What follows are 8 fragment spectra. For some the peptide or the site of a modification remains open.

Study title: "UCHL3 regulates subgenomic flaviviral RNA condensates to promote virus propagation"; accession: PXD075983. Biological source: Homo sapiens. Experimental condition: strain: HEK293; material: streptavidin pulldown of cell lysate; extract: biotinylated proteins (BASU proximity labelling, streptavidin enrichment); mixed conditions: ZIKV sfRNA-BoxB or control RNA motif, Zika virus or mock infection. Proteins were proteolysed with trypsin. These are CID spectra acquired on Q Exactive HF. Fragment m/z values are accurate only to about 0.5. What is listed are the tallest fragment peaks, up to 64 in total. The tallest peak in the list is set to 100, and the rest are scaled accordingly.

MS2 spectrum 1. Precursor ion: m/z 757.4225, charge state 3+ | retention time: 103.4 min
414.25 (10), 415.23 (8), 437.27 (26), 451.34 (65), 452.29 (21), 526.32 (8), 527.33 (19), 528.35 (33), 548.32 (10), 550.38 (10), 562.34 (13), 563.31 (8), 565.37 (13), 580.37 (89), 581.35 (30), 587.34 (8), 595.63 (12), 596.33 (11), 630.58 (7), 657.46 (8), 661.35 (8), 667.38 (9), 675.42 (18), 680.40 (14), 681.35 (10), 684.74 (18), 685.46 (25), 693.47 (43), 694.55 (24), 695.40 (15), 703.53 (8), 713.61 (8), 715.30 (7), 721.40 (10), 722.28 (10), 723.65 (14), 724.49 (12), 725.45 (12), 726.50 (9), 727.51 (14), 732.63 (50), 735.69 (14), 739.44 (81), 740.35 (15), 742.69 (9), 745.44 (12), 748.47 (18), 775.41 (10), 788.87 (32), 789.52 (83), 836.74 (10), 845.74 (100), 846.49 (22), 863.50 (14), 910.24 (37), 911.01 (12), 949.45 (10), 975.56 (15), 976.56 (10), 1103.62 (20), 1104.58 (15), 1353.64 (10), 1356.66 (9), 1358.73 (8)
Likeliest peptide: (tmtpro)-NEINSLQSSEGLLEK(tmtpro) selected as M+1
Reliability: 0.98
Other possibilities: none
Modified residues: a TMTpro tag on the N-terminus and a TMTpro tag on K15; Calculated mass: 2268.2458 Da; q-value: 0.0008; Species: Homo sapiens; Order taken from the database: N1-E2, S5-L6, S8-E10
Assigned peaks: b(13)^2 = 845.74; y(2) = 580.37; y(1) = 451.34; b(11)^2 = 732.63; y(3) = 693.47; b(14)^2 = 910.24; b(12)^2 = 788.87; y(2)+i = 581.35; y(3)+i = 694.55; y(1)+i = 452.29; b(7) = 1103.62; y(3)-H2O = 675.42; b(7)+i = 1104.58; b(6) = 975.56; y(5) = 863.50; y(2)-H2O = 562.34; b(2) = 548.32; b(4) = 775.41; b(6)+i = 976.56; b(3) = 661.35; b(9)-H2O^2 = 630.58

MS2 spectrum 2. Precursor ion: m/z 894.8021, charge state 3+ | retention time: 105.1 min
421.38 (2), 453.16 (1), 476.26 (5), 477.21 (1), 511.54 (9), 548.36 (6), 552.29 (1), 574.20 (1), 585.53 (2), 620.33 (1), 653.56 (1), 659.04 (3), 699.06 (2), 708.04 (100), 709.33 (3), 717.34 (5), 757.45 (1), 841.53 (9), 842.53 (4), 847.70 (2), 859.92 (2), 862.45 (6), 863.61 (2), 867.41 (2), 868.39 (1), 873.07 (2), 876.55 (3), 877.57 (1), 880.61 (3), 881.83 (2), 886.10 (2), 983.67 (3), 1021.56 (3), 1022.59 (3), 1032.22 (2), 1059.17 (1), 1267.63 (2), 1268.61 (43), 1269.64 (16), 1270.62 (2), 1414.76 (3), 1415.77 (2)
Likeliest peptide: (tmtpro)-EGPEPPEEVPPPTT(ph)PPVPK(tmtpro)
Reliability: 0.85
Other possibilities: something else, 0.15
Modified residues: a TMTpro tag on the N-terminus, phosphorylation on T14 and a TMTpro tag on K19; Calculated mass: 2681.3850 Da; Species: Homo sapiens; Order taken from the database: E1-E4, P5-V9, P10-T13, P15-V17, P18-K19
Assigned peaks: y(10)^2 = 708.04; b(9) = 1268.61; b(9)+i = 1269.64; y(6)^2 = 511.54; y(5) = 841.53; y(2) = 548.36; b(4) = 717.34; y(5)+i = 842.53; y(10)-H3PO4^2 = 659.04; y(6) = 1022.59; y(10) = 1414.76; y(15)^2 = 983.67; y(10)-H2O^2 = 699.06

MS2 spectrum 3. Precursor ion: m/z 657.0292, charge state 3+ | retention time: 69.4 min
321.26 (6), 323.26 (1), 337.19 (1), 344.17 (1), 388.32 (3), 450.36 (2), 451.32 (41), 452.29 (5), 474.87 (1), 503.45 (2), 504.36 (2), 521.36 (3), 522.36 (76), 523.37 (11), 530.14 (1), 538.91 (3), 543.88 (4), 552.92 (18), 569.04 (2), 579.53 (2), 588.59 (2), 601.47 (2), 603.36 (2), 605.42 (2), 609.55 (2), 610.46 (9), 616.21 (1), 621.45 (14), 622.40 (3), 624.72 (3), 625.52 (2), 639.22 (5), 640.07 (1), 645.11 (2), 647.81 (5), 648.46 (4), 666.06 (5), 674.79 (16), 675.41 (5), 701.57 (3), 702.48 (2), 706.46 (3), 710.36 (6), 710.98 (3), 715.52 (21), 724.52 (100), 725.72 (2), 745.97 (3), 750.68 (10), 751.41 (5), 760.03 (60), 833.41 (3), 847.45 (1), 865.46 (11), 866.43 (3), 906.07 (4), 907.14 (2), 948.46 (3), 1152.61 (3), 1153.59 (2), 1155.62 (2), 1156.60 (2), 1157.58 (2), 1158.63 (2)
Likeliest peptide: K(tmtpro)GDEVDGVDEVAK(tmtpro)
Reliability: 0.70
Other possibilities: (tmtpro)-KGDEVDGVDEVAK(tmtpro), 0.25
The site of the modification is ambiguous.
Species: Homo sapiens
Assigned peaks for the leading candidate: b(11)^2 = 724.52; y(2) = 522.36; b(12)^2 = 760.03; y(1) = 451.32; b(11)-H2O^2 = 715.52; b(8)^2 = 552.92; b(10)^2 = 674.79; y(3) = 621.45; y(2)+i = 523.37; y(5) = 865.46; b(9)^2 = 610.46; y(1)+i = 452.29; b(8)-H2O^2 = 543.88; y(3)+i = 622.40; y(5)+i = 866.43; b(5) = 833.41; b(6) = 948.46

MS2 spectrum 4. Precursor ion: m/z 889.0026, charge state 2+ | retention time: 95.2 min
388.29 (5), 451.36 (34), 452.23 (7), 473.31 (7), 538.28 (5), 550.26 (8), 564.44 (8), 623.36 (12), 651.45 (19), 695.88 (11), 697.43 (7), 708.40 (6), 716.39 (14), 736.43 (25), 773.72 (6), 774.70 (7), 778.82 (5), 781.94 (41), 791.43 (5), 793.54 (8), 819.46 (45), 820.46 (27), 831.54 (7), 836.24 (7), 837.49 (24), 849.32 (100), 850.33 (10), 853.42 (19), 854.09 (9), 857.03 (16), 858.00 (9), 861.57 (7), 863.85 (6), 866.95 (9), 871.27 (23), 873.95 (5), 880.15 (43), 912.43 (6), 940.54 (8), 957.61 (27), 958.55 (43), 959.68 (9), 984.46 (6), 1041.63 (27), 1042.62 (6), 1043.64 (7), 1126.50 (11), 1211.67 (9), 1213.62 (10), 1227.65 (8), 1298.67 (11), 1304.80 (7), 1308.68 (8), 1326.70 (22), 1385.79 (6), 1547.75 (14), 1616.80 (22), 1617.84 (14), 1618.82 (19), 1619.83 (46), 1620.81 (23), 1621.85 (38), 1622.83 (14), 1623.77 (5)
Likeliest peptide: (tmtpro)-SSSGIGFGESLK(tmtpro)
Reliability: 0.99
Other possibilities: none
Modified residues: a TMTpro tag on the N-terminus and a TMTpro tag on K12; Calculated mass: 1775.9915 Da; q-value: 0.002; Species: Homo sapiens; Order taken from the database: G8-E9
Assigned peaks: y(5)-H2O = 819.46; precursor-H2O^2 = 880.15; y(1) = 451.36; y(7) = 1041.63; b(5) = 736.43; y(5) = 837.49; b(11) = 1326.70; y(3) = 651.45; b(4) = 623.36; y(10) = 1298.67; b(9) = 1126.50; b(10) = 1213.62; y(9) = 1211.67; b(11)-H2O = 1308.68; b(7) = 940.54; b(6) = 793.54; y(2) = 564.44; y(1)+i = 452.23; y(6) = 984.46; a(7) = 912.43; a(5) = 708.40; y(7)+i = 1042.62; y(11) = 1385.79; a(3) = 538.28

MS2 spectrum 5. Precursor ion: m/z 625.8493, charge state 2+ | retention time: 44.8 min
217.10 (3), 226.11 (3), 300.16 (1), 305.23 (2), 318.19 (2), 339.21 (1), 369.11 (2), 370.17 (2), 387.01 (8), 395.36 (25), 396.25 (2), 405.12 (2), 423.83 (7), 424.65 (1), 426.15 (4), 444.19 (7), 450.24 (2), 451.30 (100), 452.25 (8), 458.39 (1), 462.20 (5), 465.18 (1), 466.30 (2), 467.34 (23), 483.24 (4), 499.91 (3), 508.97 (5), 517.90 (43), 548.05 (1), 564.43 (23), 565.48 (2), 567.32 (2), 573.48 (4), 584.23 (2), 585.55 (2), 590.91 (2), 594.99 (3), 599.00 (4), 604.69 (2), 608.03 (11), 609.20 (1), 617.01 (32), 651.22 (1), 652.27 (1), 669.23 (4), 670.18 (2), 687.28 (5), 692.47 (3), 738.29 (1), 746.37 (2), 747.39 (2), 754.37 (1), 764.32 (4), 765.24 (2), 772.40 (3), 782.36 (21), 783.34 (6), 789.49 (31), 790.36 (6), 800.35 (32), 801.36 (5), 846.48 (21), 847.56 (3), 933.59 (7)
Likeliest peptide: SETSGPQIK(tmtpro)
Reliability: 0.99
Other possibilities: none
Modified residues: a TMTpro tag on K9; Calculated mass: 1249.6839 Da; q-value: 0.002; Species: Homo sapiens; Order taken from the database: S1-E2
Assigned peaks: y(1) = 451.30; y(7)^2 = 517.90; precursor-H2O^2 = 617.01; b(8) = 800.35; y(4) = 789.49; y(4)^2 = 395.36; y(6)^2 = 467.34; y(2) = 564.43; y(5) = 846.48; b(8)-H2O = 782.36; y(1)+i = 452.25; y(5)^2 = 423.83; y(6) = 933.59; b(5)-H2O = 444.19; y(4)+i = 790.36; b(7) = 687.28; b(8)+i = 801.36; b(5) = 462.20; b(7)-H2O = 669.23; y(3) = 692.47; b(2) = 217.10; y(5)+i = 847.56; b(3) = 318.19; y(2)+i = 565.48

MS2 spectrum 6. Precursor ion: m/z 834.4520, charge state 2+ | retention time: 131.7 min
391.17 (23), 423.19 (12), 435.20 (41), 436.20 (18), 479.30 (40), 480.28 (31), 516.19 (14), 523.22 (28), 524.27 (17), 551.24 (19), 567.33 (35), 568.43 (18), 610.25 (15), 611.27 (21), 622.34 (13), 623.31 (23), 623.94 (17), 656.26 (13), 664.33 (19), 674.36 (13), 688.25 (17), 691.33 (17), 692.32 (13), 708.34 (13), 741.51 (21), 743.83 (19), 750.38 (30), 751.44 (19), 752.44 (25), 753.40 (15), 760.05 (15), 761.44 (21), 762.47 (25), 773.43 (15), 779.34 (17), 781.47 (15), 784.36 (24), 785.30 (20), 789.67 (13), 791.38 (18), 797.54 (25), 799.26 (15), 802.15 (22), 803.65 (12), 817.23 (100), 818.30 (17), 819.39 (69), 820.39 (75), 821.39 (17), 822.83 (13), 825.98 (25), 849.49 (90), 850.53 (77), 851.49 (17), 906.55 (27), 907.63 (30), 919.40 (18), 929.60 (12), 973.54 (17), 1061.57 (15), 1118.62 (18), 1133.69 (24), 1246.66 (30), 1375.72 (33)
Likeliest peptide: (tmtpro)-FVAQVGPEIEQF
Reliability: 0.99
Other possibilities: none
Modified residues: a TMTpro tag on the N-terminus; Calculated mass: 1666.8891 Da; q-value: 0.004; Species: Homo sapiens; Order taken from the database: F1-V2, P7-I9, E10-F12
Assigned peaks: b(5) = 849.49; y(7) = 819.39; b(4) = 750.38; b(6) = 906.55; y(6) = 762.47; b(2) = 551.24; b(3) = 622.34; y(3) = 423.19

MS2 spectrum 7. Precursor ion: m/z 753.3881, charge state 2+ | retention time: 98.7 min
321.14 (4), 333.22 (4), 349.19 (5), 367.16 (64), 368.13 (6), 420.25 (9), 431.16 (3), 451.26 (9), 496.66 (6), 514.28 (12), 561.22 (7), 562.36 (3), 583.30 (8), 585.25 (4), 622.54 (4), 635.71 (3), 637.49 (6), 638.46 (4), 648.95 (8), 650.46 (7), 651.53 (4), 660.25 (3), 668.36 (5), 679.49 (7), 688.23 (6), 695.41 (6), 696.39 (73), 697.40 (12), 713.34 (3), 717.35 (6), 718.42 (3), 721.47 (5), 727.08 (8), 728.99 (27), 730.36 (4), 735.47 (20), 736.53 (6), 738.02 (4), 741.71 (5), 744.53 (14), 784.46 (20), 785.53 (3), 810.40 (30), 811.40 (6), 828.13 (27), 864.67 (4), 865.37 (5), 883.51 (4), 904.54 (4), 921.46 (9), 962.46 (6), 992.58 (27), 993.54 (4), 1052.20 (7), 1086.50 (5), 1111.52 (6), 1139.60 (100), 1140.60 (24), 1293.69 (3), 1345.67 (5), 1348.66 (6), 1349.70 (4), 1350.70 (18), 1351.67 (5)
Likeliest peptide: (tmtpro)-DYIPQAFPGGH
Reliability: 0.99
Other possibilities: none
Modified residues: a TMTpro tag on the N-terminus; Calculated mass: 1504.7635 Da; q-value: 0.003; Species: Homo sapiens; Order taken from the database: P8-G9
Assigned peaks: b(7) = 1139.60; b(3) = 696.39; y(4) = 367.16; y(8) = 810.40; b(6) = 992.58; b(7)+i = 1140.60; b(10) = 1350.70; precursor-H2O^2 = 744.53; y(5) = 514.28; b(3)+i = 697.40; b(1) = 420.25; b(5) = 921.46; b(2) = 583.30; y(8)+i = 811.40; y(4)+i = 368.13; y(4)-H2O = 349.19; y(10) = 1086.50; a(3) = 668.36; b(10)+i = 1351.67; b(6)+i = 993.54; y(6) = 585.25; b(5)-NH3 = 904.54; y(7) = 713.34; b(9) = 1293.69

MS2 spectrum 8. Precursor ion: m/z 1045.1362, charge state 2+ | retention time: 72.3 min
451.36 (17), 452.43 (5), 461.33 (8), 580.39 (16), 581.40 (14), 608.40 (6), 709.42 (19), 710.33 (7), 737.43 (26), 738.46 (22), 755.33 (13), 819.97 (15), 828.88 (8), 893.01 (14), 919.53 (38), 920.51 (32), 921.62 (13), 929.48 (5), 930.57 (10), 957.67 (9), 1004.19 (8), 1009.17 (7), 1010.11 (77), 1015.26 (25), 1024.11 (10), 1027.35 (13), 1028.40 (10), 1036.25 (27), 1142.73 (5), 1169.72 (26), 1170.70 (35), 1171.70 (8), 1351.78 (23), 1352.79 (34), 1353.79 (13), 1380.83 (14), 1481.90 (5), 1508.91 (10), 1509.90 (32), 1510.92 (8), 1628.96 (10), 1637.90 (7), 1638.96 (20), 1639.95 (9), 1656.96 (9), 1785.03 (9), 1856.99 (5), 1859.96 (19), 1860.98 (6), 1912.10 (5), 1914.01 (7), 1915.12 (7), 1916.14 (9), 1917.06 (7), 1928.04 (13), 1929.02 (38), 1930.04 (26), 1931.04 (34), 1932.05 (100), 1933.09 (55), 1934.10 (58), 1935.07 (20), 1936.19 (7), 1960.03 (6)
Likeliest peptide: (tmtpro)-RFEK(tmtpro)PLEEK(tmtpro) selected as M+1
Reliability: 0.99
Other possibilities: none
Modified residues: a TMTpro tag on the N-terminus, a TMTpro tag on K4 and a TMTpro tag on K9; Calculated mass: 2087.2561 Da; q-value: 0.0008; Species: Homo sapiens; Order taken from the database: P5-E7
Assigned peaks: y(5) = 919.53; b(3) = 737.43; b(4) = 1169.72; y(6) = 1351.78; y(3) or a(3) = 709.42; y(1) = 451.36; y(2) or a(2) = 580.39; b(7) = 1508.91; b(1) = 461.33; b(8) = 1637.90; b(2) = 608.40; y(1)+i = 452.43